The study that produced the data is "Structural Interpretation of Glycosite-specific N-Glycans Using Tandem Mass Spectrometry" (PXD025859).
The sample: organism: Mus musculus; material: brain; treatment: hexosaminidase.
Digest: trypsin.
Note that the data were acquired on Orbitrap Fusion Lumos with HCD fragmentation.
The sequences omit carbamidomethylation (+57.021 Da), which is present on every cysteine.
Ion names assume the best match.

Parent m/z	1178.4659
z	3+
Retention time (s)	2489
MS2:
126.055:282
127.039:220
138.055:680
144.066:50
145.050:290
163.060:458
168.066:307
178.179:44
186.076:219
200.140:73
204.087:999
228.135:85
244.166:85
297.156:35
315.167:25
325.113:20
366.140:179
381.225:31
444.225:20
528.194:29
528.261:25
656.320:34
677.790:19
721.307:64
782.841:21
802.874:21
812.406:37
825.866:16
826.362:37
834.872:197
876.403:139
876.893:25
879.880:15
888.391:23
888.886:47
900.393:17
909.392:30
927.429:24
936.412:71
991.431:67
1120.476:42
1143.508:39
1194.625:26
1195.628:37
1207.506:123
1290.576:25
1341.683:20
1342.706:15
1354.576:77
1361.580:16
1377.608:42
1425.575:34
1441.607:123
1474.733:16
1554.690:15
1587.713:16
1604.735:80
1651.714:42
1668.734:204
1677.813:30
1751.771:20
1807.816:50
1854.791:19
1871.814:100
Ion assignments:
y9 1207.506
b11 1354.576
b11^2 677.790
Putative IDs:
  EDCIM(+15.99)MLRTGMWNDAPCDNENDNWICEK, probability 30%
  EDCIMM(+15.99)LRTGMWNDAPCDNENDNWICEK, probability 25%
  EDCIMMLRTGM(+15.99)WNDAPCDNENDNWICEK, probability 5%
  something unlisted, probability 40%